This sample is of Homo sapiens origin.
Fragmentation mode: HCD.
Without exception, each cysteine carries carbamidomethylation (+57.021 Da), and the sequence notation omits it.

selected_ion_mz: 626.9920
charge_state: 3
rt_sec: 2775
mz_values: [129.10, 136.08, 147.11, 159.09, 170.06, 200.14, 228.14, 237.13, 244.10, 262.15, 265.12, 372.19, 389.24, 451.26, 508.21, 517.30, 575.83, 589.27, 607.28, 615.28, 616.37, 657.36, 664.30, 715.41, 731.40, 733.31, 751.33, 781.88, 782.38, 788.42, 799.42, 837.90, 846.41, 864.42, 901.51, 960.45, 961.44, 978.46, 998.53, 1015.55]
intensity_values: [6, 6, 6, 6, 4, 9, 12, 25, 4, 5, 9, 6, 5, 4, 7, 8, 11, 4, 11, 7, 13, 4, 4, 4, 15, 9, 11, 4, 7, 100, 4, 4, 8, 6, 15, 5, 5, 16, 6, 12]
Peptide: TYQDVGSLNIGDVQLEK
Conf.: 99%
PTMs: none; Precursor error: +9.1 ppm; Backbone bonds with an ion: 13 of 16; Protein: B-cell antigen receptor complex-associated protein alpha chain (CD79A, P11912); Species: Homo sapiens; Precursor neutral mass: 1877.954 Da; Residues whose order the peaks leave open: T1-Y2, Q3-D4, L15-E16
Peak identities:
* 129.10 = y1-H2O
* 136.08 = imm(Y)
* 147.11 = y1
* 200.14 = int. LN-CO
* 228.14 = int. LN
* 237.13 = a2
* 244.10 = int. QD
* 265.12 = b2
* 372.19 = int. GSLN
* 389.24 = y3
* 508.21 = b4
* 517.30 = y4
* 589.27 = b5-H2O
* 607.28 = b5
* 616.37 = y5
* 664.30 = b6
* 731.40 = y6
* 751.33 = b7
* 788.42 = y7
* 799.42 = y15-NH3 2+
* 846.41 = b8-H2O
* 864.42 = b8
* 901.51 = y8
* 960.45 = b9-H2O
* 961.44 = b9-NH3
* 978.46 = b9
* 998.53 = y9-NH3
* 1015.55 = y9